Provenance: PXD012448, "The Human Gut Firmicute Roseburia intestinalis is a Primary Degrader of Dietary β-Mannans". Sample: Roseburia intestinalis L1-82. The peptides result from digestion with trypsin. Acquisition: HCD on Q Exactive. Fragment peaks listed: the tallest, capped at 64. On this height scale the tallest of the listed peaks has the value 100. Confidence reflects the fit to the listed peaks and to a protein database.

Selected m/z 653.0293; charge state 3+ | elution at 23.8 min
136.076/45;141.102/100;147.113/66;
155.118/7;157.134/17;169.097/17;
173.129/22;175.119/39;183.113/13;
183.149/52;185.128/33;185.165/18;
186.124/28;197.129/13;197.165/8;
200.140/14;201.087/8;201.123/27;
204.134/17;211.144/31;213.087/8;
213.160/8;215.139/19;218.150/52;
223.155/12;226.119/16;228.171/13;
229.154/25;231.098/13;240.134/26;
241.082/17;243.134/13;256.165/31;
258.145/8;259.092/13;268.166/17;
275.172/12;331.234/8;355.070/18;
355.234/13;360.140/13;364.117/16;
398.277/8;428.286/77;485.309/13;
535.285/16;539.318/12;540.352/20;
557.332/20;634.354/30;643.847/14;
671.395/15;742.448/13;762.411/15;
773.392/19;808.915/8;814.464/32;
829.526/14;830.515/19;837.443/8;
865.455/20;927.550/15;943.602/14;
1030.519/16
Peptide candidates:
* K[Carbamidomethyl]VIAAMTEEIEKEPLAK, 35%
* [Carbamidomethyl]-KVIAAMTEEIEKEPLAK, 35%
The doubt is over which residue is modified.
Measured neutral mass: 1956.066 Da
Annotated peaks (first sequence): y1 at 147.113 | y2 at 218.150 | y3 at 331.234 | y4 at 428.286 | y5 at 557.332 | y7 at 814.464 | y8 at 927.550 | y11²⁺ at 643.847 | b3 at 398.277 | b5 at 540.352 | b6 at 671.395 | b9 at 1030.519 | y2-H2O at 200.140 | y2-NH3 at 201.123 | y5-H2O at 539.318 | b2-NH3 at 268.166 | int(IAA) at 256.165 | int(VIAA) at 355.234 | int(TEE) at 360.140